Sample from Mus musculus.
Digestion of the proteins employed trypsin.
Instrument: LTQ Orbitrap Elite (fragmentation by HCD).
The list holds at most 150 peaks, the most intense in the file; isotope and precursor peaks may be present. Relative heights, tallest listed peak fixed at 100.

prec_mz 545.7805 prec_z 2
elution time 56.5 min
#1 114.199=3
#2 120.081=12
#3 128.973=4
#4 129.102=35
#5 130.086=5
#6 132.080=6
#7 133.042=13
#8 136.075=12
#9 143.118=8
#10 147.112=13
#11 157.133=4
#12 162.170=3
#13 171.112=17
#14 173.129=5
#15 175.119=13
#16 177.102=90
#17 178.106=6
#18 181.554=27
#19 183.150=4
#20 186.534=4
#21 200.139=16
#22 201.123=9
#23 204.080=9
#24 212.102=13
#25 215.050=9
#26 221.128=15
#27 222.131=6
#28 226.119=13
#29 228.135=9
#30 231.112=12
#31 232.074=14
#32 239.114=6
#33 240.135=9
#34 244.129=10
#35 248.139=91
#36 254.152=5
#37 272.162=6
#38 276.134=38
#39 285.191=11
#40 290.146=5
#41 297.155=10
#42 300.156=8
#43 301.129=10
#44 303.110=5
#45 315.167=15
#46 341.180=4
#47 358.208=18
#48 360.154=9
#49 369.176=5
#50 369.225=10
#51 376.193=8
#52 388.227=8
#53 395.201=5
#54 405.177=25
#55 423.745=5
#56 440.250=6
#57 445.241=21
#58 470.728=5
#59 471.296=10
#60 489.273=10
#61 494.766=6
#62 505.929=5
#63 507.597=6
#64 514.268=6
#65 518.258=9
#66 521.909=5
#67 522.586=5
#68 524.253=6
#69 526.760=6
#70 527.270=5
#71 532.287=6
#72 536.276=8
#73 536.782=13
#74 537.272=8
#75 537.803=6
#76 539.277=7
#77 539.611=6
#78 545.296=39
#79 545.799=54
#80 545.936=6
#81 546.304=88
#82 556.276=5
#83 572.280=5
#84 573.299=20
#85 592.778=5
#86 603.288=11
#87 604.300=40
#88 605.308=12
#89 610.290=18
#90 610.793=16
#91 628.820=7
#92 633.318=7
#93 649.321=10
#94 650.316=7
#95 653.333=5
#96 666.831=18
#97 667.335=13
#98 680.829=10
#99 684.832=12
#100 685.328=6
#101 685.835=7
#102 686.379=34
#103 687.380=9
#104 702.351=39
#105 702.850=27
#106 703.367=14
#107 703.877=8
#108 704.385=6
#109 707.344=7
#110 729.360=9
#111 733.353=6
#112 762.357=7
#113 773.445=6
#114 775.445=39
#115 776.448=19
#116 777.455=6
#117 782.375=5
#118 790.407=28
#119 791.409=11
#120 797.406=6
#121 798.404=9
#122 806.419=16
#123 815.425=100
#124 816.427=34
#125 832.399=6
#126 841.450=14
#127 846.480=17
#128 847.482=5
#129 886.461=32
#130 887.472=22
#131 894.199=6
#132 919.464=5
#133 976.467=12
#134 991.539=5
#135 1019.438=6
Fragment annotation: 147.112 y1 +K, 358.208 y3 +PN, 445.241 y4 +S, 573.299 y5 +Q, 686.379 y6 +L, 815.425 y7 +E, 886.461 y8 +A, 276.134 b2 +[+57.0215]-FA, 405.177 b3 +E, 518.258 b4 +L, 733.353 b6 +QS, 129.102 y1-H2O, 130.086 y1-NH3, 244.129 y2-NH3, 341.180 y3-NH3, 556.276 y5-NH3, 798.404 y7-NH3, 177.102 a1, 248.139 a2, 120.081 immonium F, 178.106 a1 iso1, 687.380 y6 iso1, 816.427 y7 iso1
Peptide call: [+57.0215]-FAELQSPNK
Reliability: 0.80